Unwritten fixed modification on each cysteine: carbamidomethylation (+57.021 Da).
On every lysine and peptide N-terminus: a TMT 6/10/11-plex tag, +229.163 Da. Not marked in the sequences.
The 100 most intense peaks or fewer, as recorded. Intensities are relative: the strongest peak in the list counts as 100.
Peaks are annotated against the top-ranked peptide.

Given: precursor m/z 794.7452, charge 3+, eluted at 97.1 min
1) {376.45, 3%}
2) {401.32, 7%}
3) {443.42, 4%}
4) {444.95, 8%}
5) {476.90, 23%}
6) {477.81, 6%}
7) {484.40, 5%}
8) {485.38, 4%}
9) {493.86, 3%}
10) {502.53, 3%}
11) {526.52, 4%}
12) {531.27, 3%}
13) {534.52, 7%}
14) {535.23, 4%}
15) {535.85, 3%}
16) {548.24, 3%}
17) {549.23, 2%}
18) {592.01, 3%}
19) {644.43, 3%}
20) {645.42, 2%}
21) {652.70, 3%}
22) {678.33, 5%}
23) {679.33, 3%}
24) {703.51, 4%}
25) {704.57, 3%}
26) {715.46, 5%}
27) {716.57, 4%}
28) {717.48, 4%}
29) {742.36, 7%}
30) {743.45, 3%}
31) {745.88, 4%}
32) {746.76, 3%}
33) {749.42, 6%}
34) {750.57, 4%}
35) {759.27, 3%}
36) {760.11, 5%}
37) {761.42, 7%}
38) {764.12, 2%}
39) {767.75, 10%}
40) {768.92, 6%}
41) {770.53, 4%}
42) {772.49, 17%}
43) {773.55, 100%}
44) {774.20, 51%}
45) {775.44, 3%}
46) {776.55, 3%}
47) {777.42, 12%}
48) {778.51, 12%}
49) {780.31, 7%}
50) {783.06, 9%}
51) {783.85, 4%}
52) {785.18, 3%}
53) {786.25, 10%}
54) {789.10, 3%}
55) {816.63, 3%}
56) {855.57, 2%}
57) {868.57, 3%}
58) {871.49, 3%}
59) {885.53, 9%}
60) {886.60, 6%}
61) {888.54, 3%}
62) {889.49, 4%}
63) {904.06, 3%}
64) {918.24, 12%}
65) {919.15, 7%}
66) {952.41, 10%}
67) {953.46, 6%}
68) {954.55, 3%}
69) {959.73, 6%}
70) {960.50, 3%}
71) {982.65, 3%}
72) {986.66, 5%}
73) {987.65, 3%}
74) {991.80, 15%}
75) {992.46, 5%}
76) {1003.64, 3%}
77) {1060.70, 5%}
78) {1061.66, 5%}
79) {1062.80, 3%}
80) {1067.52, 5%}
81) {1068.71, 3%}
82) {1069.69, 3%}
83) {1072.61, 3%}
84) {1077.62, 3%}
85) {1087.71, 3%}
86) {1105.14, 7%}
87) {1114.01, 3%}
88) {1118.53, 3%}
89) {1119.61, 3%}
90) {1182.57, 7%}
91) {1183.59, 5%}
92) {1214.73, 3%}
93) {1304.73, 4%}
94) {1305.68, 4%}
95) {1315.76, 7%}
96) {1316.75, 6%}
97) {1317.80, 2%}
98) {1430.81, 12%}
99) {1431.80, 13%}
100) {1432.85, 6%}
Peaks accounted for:
* 401.32 = y3+ +PER
* 548.24 = y4+ +M(ox)
* 742.36 = y6+ +GH
* 952.41 = y8+ +PL
* 476.90 = y8++
* 1067.52 = y9+ +D
* 1182.57 = y10+ +D
* 749.42 = y13++ +TTL
* 644.43 = b4+
* 715.46 = b5+ +A
* 772.49 = b6+ +G
* 885.53 = b7+ +I
* 986.66 = b8+ +T
* 1087.71 = b9+ +T
* 1315.76 = b11+ +LD
* 1430.81 = b12+ +D
* 918.24 = b16++
* 991.80 = b17++ +M(ox)
* 743.45 = y6+ 13C
* 886.60 = b7+ 13C
* 953.46 = y8+ 13C
* 987.65 = b8+ 13C
* 1068.71 = y9+ 13C
* 1183.59 = y10+ 13C
* 1316.75 = b11+ 13C
* 1431.80 = b12+ 13C
Assignment: TAELAGITTLDDPLGHM(ox)PER (prob. 99%)
Modifications: oxidation on M17; Formula: C99[13C]4H169N26[15N]O35S; Theoretical neutral mass: 2381.2100 Da; Share of listed intensity explained: 30%; Cleavages seen: 12 of 19; Species: Homo sapiens; Neutral mass: 2381.214 Da; Residues the ladder does not order: T1-L4, P13-L14, G15-H16, P18-R20

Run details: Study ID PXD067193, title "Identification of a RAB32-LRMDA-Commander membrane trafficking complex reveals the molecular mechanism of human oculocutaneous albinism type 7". Sampled organism(s): Homo sapiens. Sample details: material: GFP-trap pulldown from cultured cells; treatment: GFP-trap pull-down; method: TMT 10plex, high-pH fractionated, SPS-MS3, Proteome Discoverer result file. Proteins were digested with trypsin. The method of fragmentation was CID. Fragment m/z values are accurate only to about 0.5.